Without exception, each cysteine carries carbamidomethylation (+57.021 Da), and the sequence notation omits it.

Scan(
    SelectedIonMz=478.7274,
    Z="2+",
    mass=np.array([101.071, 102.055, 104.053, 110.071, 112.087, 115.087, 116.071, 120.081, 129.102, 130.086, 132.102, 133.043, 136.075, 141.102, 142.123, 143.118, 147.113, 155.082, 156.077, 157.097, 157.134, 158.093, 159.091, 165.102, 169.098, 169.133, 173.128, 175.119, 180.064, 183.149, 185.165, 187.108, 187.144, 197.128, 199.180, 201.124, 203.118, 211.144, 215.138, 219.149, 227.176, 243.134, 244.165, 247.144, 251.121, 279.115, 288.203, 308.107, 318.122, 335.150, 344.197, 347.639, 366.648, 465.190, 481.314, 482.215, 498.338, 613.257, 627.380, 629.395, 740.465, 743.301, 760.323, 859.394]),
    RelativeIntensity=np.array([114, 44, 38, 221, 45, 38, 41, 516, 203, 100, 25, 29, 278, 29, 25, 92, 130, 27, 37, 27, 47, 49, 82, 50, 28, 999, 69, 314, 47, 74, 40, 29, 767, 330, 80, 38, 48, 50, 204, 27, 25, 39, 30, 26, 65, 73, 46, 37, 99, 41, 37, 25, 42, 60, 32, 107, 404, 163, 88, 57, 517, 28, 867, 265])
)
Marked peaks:
175.119	y1
335.150	y2
482.215	y3
613.257	y4
760.323	y5
859.394	y6
197.128	b2
344.197	b3
158.093	y1-NH3
318.122	y2-NH3
465.190	y3-NH3
743.301	y5-NH3
169.133	a2
219.149	int. VF-CO
247.144	int. VF
251.121	int. FM-CO
279.115	int. FM
308.107	int. FC
104.053	immonium M
112.087	immonium R-NH3
120.081	immonium F
133.043	immonium C(cam)
Peptide candidates:
1) PVFMFCR (confidence 99%)
Modified residues: only the fixed ones
Molecular formula: C44H65N11O9S2
Theoretical neutral mass: 955.4408 Da
Error: -0.6 ppm
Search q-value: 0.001
Neutral mass: 955.440 Da

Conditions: The proteins underwent trypsin digestion. Instrument: Q Exactive. Multiply charged fragments may be listed at their singly charged m/z, since the data were charge-deconvoluted.